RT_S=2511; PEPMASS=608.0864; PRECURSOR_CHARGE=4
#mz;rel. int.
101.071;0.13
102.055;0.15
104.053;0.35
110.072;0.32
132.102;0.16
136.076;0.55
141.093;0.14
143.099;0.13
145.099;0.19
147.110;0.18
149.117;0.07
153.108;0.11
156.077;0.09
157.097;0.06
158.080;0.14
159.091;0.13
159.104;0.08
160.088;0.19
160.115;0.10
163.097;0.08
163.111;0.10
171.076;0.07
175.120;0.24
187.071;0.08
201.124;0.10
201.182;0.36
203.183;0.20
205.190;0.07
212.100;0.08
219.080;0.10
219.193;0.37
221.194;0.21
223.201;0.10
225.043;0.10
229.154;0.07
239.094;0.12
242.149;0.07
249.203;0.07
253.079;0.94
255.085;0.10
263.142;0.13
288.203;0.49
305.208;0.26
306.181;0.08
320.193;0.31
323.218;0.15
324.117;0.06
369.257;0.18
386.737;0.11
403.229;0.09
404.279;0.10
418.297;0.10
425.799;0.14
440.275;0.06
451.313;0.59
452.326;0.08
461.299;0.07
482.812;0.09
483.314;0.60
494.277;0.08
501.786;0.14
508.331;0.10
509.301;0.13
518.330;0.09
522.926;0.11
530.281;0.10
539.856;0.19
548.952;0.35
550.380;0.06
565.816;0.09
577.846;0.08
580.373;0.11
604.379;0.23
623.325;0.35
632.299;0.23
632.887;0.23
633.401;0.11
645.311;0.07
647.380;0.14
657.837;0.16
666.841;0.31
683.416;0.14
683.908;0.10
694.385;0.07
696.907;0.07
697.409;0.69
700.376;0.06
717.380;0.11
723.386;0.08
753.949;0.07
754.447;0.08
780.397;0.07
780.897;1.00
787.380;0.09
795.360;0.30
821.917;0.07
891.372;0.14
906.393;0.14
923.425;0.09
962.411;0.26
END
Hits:
  (+304.21)-K(+304.21)IDIEGELQYNDDLR	high, 99%
Mods: an iTRAQ 8-plex tag on the N-terminus and an iTRAQ 8-plex tag on K1
Elemental formula: C92[13C]14H173N27[15N]2O35
Precursor mass error: +4.3 ppm
Bond coverage: 13 of 14
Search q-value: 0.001
Protein match: Beta-1,3-glucan-binding protein (C7M84_006714, A0A3R7PKG4)
Position in protein: 2927-2941
Taxon: Penaeus vannamei
Order not fixed by the main ion series: N11-D12
Fragment annotation:
697.409 b7(2+)
483.314 b3(2+)
136.076 imm. Y
288.203 y2
795.360 y6
175.120 y1
604.379 b5(2+)
632.887 b6(2+)
632.299 y5
539.856 b4(2+)
369.257 b1(2+)
102.055 imm. E
906.393 y7-17
425.799 b2(2+)
101.071 imm. Q
403.229 y3
923.425 y7
754.447 b8(2+) isotope
753.949 b8(2+)

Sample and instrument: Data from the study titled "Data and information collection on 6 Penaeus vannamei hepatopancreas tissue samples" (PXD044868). The sample analysed here came from Penaeus vannamei. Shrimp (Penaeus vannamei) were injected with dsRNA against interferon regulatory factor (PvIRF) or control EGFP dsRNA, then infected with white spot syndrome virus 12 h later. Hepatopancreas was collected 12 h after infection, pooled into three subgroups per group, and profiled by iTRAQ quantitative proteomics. Conditions of this sample: material: hepatopancreas; treatment: white spot syndrome virus infection; time: 12 h post infection. Cleaved with trypsin. The peptides were measured on Q Exactive HF.